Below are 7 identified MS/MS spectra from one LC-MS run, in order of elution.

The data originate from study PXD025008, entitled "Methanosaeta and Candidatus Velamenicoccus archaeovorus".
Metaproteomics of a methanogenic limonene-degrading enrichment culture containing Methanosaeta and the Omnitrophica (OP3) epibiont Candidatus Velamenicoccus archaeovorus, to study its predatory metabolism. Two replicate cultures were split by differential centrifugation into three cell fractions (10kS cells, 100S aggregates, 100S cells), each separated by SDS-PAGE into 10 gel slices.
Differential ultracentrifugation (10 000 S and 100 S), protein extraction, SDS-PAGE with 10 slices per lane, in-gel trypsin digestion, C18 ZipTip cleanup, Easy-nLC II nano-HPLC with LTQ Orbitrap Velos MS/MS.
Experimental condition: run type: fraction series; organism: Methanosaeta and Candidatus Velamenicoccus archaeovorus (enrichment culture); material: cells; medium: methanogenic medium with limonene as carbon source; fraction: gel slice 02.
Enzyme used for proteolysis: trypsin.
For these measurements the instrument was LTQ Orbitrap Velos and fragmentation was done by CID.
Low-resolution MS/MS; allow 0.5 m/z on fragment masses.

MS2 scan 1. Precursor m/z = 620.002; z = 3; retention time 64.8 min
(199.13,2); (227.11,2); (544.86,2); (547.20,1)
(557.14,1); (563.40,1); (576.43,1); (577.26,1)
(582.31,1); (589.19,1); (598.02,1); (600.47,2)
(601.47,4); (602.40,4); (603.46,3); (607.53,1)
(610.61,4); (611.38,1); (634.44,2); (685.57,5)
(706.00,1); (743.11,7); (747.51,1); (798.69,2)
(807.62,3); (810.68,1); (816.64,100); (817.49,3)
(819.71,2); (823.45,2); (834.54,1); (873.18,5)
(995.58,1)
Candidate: IIFDGIEHVSIASLSEK - 99%
Peak identities:
(199.13,2) = a2; (227.11,2) = b2; (544.86,2) = n/a; (547.20,1) = n/a
(557.14,1) = n/a; (563.40,1) = n/a; (576.43,1) = n/a; (577.26,1) = n/a
(582.31,1) = n/a; (589.19,1) = n/a; (598.02,1) = n/a; (600.47,2) = n/a
(601.47,4) = n/a; (602.40,4) = n/a; (603.46,3) = n/a; (607.53,1) = n/a
(610.61,4) = n/a; (611.38,1) = n/a; (634.44,2) = n/a; (685.57,5) = y13 2+
(706.00,1) = n/a; (743.11,7) = y14 2+; (747.51,1) = n/a; (798.69,2) = n/a
(807.62,3) = y15-H2O 2+; (810.68,1) = n/a; (816.64,100) = y15 2+; (817.49,3) = n/a
(819.71,2) = n/a; (823.45,2) = n/a; (834.54,1) = y8; (873.18,5) = y16 2+
(995.58,1) = n/a

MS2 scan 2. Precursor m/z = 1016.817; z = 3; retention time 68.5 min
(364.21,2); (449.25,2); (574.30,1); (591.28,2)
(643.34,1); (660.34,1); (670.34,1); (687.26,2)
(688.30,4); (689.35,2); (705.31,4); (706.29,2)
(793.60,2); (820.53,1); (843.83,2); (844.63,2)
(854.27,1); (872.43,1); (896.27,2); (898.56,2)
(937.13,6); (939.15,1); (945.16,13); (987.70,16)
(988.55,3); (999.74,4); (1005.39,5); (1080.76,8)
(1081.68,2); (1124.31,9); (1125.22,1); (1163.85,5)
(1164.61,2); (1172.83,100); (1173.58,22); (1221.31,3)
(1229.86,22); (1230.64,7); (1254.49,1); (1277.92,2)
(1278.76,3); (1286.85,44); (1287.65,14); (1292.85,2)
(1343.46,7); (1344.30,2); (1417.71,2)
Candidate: TDFINNPSWTWTTTEQDIGSHTIEVR - 90%
Peak identities:
(364.21,2) = b3; (449.25,2) = n/a; (574.30,1) = n/a; (591.28,2) = n/a
(643.34,1) = n/a; (660.34,1) = n/a; (670.34,1) = n/a; (687.26,2) = n/a
(688.30,4) = b6-NH3; (689.35,2) = b6-NH3 13C; (705.31,4) = b6; (706.29,2) = b6 13C
(793.60,2) = n/a; (820.53,1) = n/a; (843.83,2) = y15 2+; (844.63,2) = n/a
(854.27,1) = n/a; (872.43,1) = n/a; (896.27,2) = n/a; (898.56,2) = n/a
(937.13,6) = y16 2+; (939.15,1) = n/a; (945.16,13) = y24 3+; (987.70,16) = y17 2+
(988.55,3) = n/a; (999.74,4) = n/a; (1005.39,5) = n/a; (1080.76,8) = y18 2+
(1081.68,2) = n/a; (1124.31,9) = y19 2+; (1125.22,1) = n/a; (1163.85,5) = n/a
(1164.61,2) = n/a; (1172.83,100) = y20 2+; (1173.58,22) = n/a; (1221.31,3) = n/a
(1229.86,22) = y21 2+; (1230.64,7) = n/a; (1254.49,1) = n/a; (1277.92,2) = n/a
(1278.76,3) = n/a; (1286.85,44) = y22 2+; (1287.65,14) = n/a; (1292.85,2) = n/a
(1343.46,7) = y23 2+; (1344.30,2) = n/a; (1417.71,2) = n/a

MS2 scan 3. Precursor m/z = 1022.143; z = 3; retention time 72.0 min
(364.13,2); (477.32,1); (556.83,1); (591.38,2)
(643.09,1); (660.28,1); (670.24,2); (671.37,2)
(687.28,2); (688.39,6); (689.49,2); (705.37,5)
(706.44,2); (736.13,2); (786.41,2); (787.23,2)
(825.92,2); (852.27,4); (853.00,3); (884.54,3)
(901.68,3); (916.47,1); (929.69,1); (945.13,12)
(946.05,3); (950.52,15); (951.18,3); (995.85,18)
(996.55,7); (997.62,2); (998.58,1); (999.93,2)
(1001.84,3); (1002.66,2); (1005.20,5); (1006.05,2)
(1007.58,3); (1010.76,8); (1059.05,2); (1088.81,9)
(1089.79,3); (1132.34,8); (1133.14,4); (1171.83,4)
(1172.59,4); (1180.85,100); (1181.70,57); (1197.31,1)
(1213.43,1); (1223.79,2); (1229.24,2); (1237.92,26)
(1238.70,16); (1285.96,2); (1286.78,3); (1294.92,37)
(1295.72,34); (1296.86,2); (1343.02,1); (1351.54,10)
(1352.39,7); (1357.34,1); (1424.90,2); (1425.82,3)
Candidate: TDFINNPSWTWMTTEQDIGSHSIEVR - 99%
Peak identities:
(364.13,2) = b3; (477.32,1) = n/a; (556.83,1) = n/a; (591.38,2) = n/a
(643.09,1) = n/a; (660.28,1) = n/a; (670.24,2) = n/a; (671.37,2) = n/a
(687.28,2) = n/a; (688.39,6) = b6-NH3; (689.49,2) = b6-NH3 13C; (705.37,5) = b6
(706.44,2) = b6 13C; (736.13,2) = n/a; (786.41,2) = n/a; (787.23,2) = n/a
(825.92,2) = n/a; (852.27,4) = y15 2+; (853.00,3) = n/a; (884.54,3) = y8
(901.68,3) = n/a; (916.47,1) = n/a; (929.69,1) = n/a; (945.13,12) = y16 2+
(946.05,3) = n/a; (950.52,15) = y24 3+; (951.18,3) = n/a; (995.85,18) = y17 2+
(996.55,7) = n/a; (997.62,2) = n/a; (998.58,1) = n/a; (999.93,2) = n/a
(1001.84,3) = n/a; (1002.66,2) = n/a; (1005.20,5) = n/a; (1006.05,2) = n/a
(1007.58,3) = n/a; (1010.76,8) = n/a; (1059.05,2) = n/a; (1088.81,9) = y18 2+
(1089.79,3) = n/a; (1132.34,8) = y19 2+; (1133.14,4) = n/a; (1171.83,4) = n/a
(1172.59,4) = n/a; (1180.85,100) = y20 2+; (1181.70,57) = n/a; (1197.31,1) = n/a
(1213.43,1) = n/a; (1223.79,2) = n/a; (1229.24,2) = n/a; (1237.92,26) = y21 2+
(1238.70,16) = n/a; (1285.96,2) = n/a; (1286.78,3) = n/a; (1294.92,37) = y22 2+
(1295.72,34) = n/a; (1296.86,2) = n/a; (1343.02,1) = n/a; (1351.54,10) = y23 2+ or y12-H2O
(1352.39,7) = n/a; (1357.34,1) = n/a; (1424.90,2) = n/a; (1425.82,3) = n/a

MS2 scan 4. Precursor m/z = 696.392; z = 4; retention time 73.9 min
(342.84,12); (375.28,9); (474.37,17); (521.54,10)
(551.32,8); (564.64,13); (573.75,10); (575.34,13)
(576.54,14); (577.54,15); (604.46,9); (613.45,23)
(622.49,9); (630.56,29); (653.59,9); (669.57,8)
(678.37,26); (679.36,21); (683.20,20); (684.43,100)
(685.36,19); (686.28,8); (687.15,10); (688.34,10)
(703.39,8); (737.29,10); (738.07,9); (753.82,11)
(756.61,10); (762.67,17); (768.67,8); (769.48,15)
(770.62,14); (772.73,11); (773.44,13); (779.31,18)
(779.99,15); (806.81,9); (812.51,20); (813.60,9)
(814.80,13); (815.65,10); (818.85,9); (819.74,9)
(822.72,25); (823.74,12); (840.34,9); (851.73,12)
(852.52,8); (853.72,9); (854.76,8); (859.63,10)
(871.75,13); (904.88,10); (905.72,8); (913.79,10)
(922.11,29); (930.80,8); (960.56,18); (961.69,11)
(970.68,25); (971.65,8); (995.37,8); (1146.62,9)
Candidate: LVFSQQPSSTAIINAALTQQPIVSIR - 99%
Peak identities:
(342.84,12) = n/a; (375.28,9) = y3; (474.37,17) = y4; (521.54,10) = y9 2+
(551.32,8) = n/a; (564.64,13) = n/a; (573.75,10) = n/a; (575.34,13) = b5
(576.54,14) = n/a; (577.54,15) = n/a; (604.46,9) = n/a; (613.45,23) = n/a
(622.49,9) = n/a; (630.56,29) = n/a; (653.59,9) = n/a; (669.57,8) = n/a
(678.37,26) = n/a; (679.36,21) = n/a; (683.20,20) = n/a; (684.43,100) = y6
(685.36,19) = n/a; (686.28,8) = n/a; (687.15,10) = b13 2+; (688.34,10) = n/a
(703.39,8) = b6; (737.29,10) = n/a; (738.07,9) = n/a; (753.82,11) = n/a
(756.61,10) = n/a; (762.67,17) = y14 2+; (768.67,8) = n/a; (769.48,15) = n/a
(770.62,14) = n/a; (772.73,11) = n/a; (773.44,13) = n/a; (779.31,18) = n/a
(779.99,15) = n/a; (806.81,9) = n/a; (812.51,20) = y7; (813.60,9) = y7 13C
(814.80,13) = n/a; (815.65,10) = n/a; (818.85,9) = n/a; (819.74,9) = n/a
(822.72,25) = n/a; (823.74,12) = n/a; (840.34,9) = n/a; (851.73,12) = n/a
(852.52,8) = n/a; (853.72,9) = n/a; (854.76,8) = n/a; (859.63,10) = n/a
(871.75,13) = b17 2+; (904.88,10) = n/a; (905.72,8) = n/a; (913.79,10) = n/a
(922.11,29) = b18 2+; (930.80,8) = n/a; (960.56,18) = n/a; (961.69,11) = n/a
(970.68,25) = n/a; (971.65,8) = n/a; (995.37,8) = n/a; (1146.62,9) = b11

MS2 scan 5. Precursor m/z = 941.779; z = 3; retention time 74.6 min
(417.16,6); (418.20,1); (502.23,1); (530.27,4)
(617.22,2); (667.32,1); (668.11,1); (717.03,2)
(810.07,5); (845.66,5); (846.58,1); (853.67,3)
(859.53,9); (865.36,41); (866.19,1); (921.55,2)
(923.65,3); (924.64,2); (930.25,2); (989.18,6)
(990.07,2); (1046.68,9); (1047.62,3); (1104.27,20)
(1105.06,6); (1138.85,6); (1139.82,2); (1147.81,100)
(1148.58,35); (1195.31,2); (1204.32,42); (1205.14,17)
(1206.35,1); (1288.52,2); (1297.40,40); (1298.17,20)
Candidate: TEWISDDTWAWVTSSIDRGENQVK - 90%
Peak identities:
(417.16,6) = b3; (418.20,1) = b3 13C; (502.23,1) = n/a; (530.27,4) = b4
(617.22,2) = n/a; (667.32,1) = n/a; (668.11,1) = n/a; (717.03,2) = y13 2+
(810.07,5) = y14 2+; (845.66,5) = y15 2+; (846.58,1) = n/a; (853.67,3) = n/a
(859.53,9) = y22-NH3 3+ or y22-H2O 3+; (865.36,41) = y22 3+; (866.19,1) = n/a; (921.55,2) = n/a
(923.65,3) = n/a; (924.64,2) = n/a; (930.25,2) = n/a; (989.18,6) = y17 2+
(990.07,2) = n/a; (1046.68,9) = y18 2+; (1047.62,3) = n/a; (1104.27,20) = y19 2+ or b19 2+
(1105.06,6) = n/a; (1138.85,6) = n/a; (1139.82,2) = n/a; (1147.81,100) = y20 2+
(1148.58,35) = n/a; (1195.31,2) = n/a; (1204.32,42) = y21 2+; (1205.14,17) = n/a
(1206.35,1) = n/a; (1288.52,2) = n/a; (1297.40,40) = y22 2+; (1298.17,20) = n/a

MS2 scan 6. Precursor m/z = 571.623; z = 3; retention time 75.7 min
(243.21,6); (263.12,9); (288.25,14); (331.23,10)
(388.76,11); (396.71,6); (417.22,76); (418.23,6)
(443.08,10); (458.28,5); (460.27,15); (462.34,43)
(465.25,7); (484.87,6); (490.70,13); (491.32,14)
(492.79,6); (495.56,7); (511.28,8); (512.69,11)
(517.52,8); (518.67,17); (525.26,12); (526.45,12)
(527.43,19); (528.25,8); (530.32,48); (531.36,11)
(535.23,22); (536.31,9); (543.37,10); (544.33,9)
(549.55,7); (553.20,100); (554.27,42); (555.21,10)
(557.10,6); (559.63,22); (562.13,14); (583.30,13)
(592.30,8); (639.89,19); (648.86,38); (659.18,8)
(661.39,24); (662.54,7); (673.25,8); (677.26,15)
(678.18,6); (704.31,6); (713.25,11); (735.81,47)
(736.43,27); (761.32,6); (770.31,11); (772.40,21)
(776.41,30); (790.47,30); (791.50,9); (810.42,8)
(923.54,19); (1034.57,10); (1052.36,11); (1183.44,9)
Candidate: ELPSSYIFDMLELR - 99%
Peak identities:
(243.21,6) = b2; (263.12,9) = n/a; (288.25,14) = y2; (331.23,10) = y5 2+
(388.76,11) = y6 2+; (396.71,6) = n/a; (417.22,76) = y3; (418.23,6) = y3 13C
(443.08,10) = n/a; (458.28,5) = n/a; (460.27,15) = b8-H2O 2+; (462.34,43) = y7 2+
(465.25,7) = n/a; (484.87,6) = n/a; (490.70,13) = n/a; (491.32,14) = n/a
(492.79,6) = n/a; (495.56,7) = n/a; (511.28,8) = n/a; (512.69,11) = n/a
(517.52,8) = n/a; (518.67,17) = y8 2+; (525.26,12) = n/a; (526.45,12) = n/a
(527.43,19) = n/a; (528.25,8) = n/a; (530.32,48) = y4; (531.36,11) = y4 13C
(535.23,22) = n/a; (536.31,9) = n/a; (543.37,10) = n/a; (544.33,9) = n/a
(549.55,7) = n/a; (553.20,100) = n/a; (554.27,42) = n/a; (555.21,10) = n/a
(557.10,6) = n/a; (559.63,22) = n/a; (562.13,14) = n/a; (583.30,13) = b10-H2O 2+
(592.30,8) = b10 2+; (639.89,19) = b11-H2O 2+; (648.86,38) = b11 2+; (659.18,8) = n/a
(661.39,24) = y5; (662.54,7) = y5 13C; (673.25,8) = n/a; (677.26,15) = b6
(678.18,6) = b6 13C; (704.31,6) = b12-H2O 2+; (713.25,11) = b12 2+; (735.81,47) = y12 2+
(736.43,27) = n/a; (761.32,6) = n/a; (770.31,11) = n/a; (772.40,21) = b7-H2O
(776.41,30) = y6; (790.47,30) = b7; (791.50,9) = b7 13C; (810.42,8) = n/a
(923.54,19) = y7; (1034.57,10) = n/a; (1052.36,11) = b9; (1183.44,9) = b10

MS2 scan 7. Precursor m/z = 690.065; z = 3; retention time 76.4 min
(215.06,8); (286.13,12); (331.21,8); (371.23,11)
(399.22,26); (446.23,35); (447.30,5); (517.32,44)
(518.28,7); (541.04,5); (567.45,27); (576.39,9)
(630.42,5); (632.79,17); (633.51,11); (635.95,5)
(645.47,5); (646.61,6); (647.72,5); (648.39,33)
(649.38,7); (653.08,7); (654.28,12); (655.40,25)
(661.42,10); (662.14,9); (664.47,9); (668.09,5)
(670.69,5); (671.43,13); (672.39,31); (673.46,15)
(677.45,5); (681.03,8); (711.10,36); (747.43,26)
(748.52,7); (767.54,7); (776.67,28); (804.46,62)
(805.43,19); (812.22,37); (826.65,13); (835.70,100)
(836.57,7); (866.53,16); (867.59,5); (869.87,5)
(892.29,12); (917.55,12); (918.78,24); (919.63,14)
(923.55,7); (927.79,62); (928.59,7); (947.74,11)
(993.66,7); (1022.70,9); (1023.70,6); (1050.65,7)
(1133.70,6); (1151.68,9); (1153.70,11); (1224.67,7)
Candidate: TIAIPGTLLISAIGVMADVGR - 99%
Peak identities:
(215.06,8) = b2 or y2-NH3; (286.13,12) = b3; (331.21,8) = y3; (371.23,11) = n/a
(399.22,26) = b4; (446.23,35) = y4; (447.30,5) = y4 13C; (517.32,44) = y5
(518.28,7) = y5 13C; (541.04,5) = b11 2+; (567.45,27) = b12-H2O 2+; (576.39,9) = b12 2+
(630.42,5) = y6-H2O; (632.79,17) = b13 2+; (633.51,11) = n/a; (635.95,5) = n/a
(645.47,5) = n/a; (646.61,6) = n/a; (647.72,5) = n/a; (648.39,33) = y6
(649.38,7) = y6 13C; (653.08,7) = n/a; (654.28,12) = b7; (655.40,25) = n/a
(661.42,10) = b14 2+; (662.14,9) = n/a; (664.47,9) = n/a; (668.09,5) = n/a
(670.69,5) = n/a; (671.43,13) = n/a; (672.39,31) = n/a; (673.46,15) = n/a
(677.45,5) = n/a; (681.03,8) = n/a; (711.10,36) = b15 2+; (747.43,26) = y7
(748.52,7) = y7 13C; (767.54,7) = b8; (776.67,28) = b16 2+; (804.46,62) = y8
(805.43,19) = y8 13C; (812.22,37) = b17 2+; (826.65,13) = y17-H2O 2+; (835.70,100) = y17 2+
(836.57,7) = n/a; (866.53,16) = n/a; (867.59,5) = n/a; (869.87,5) = n/a
(892.29,12) = y18 2+; (917.55,12) = y9; (918.78,24) = y19-H2O 2+ or b19 2+; (919.63,14) = n/a
(923.55,7) = n/a; (927.79,62) = y19 2+; (928.59,7) = n/a; (947.74,11) = b20 2+
(993.66,7) = b10; (1022.70,9) = n/a; (1023.70,6) = n/a; (1050.65,7) = n/a
(1133.70,6) = b12-H2O; (1151.68,9) = b12; (1153.70,11) = n/a; (1224.67,7) = n/a